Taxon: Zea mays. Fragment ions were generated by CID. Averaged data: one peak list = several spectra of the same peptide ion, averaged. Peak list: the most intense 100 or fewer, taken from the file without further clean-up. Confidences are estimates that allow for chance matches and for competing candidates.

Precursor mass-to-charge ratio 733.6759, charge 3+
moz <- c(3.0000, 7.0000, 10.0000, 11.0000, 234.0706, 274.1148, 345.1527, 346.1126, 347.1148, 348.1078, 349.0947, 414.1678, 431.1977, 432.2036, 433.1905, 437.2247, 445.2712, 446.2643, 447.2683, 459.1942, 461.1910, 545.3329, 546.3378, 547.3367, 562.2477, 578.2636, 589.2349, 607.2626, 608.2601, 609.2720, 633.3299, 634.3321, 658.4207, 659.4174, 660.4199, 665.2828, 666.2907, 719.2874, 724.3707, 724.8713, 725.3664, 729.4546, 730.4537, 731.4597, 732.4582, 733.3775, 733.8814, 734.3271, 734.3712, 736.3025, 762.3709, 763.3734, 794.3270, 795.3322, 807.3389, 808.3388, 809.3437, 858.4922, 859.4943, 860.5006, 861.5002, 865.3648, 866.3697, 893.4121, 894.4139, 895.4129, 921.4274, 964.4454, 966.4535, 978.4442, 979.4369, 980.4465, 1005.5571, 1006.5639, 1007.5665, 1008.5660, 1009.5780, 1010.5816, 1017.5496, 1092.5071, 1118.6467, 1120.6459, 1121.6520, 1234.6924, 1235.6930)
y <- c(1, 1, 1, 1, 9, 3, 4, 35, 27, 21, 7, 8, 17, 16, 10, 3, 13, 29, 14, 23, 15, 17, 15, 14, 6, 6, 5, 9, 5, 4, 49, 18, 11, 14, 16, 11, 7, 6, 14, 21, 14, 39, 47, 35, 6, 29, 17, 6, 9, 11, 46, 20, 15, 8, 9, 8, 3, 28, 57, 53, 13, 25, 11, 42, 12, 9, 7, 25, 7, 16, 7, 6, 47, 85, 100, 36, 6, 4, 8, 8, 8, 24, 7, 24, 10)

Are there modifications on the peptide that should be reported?
None.

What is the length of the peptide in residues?
20 residues in total.

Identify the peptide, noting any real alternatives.
YMGLEAEALEQAMEGMANLK
Certainty: 0.99

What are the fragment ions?
445.2712: y4 | 633.3299: y6 | 762.3709: y7 | 893.4121: y8 | 964.4454: y9 | 1092.5071: y10 | 665.2828: b6 | 794.3270: b7 | 865.3648: b8 | 978.4442: b9 | 634.3321: y6 isotope | 666.2907: b6 isotope | 763.3734: y7 isotope | 795.3322: b7 isotope | 866.3697: b8 isotope | 894.4139: y8 isotope | 895.4129: y8 2nd isotope | 979.4369: b9 isotope | 980.4465: b9 2nd isotope